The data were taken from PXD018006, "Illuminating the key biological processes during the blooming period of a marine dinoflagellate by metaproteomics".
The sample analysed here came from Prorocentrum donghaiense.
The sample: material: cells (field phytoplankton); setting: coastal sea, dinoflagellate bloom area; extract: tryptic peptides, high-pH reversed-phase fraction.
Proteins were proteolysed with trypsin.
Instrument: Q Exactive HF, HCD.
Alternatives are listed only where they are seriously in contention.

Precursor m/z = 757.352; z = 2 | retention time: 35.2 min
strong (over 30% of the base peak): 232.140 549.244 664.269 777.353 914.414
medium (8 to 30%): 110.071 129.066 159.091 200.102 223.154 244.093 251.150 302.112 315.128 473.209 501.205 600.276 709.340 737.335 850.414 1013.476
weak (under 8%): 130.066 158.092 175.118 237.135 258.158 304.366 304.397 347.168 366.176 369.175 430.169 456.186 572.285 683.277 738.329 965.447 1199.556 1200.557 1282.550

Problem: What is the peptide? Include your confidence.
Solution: AGADWVHIDAMDGR
Match confidence: 90%

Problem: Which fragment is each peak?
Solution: 175.118 = y1+, 232.140 = y2+, 347.168 = y3+, 549.244 = y5+, 664.269 = y6+, 777.353 = y7+, 914.414 = y8+, 1013.476 = y9+, 1199.556 = y10+, 129.066 = b2+, 200.102 = b3+, 315.128 = b4+, 501.205 = b5+, 600.276 = b6+, 737.335 = b7+, 369.175 = b7++, 850.414 = b8+, 965.447 = b9+, 1282.550 = b12+, 158.092 = y1-NH3+, 473.209 = a5+, 572.285 = a6+, 709.340 = a7+, 223.154 = internal HI-CO, 237.135 = internal VH, 244.093 = internal GAD, 251.150 = internal HI, 302.112 = internal DW, 366.176 = internal HID, 430.169 = internal GADW, 110.071 = H immonium, 159.091 = W immonium, 1200.557 = y10+ isotope

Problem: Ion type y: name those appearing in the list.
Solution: y1, y2, y3, y5, y6, y7, y8, y9 and y10.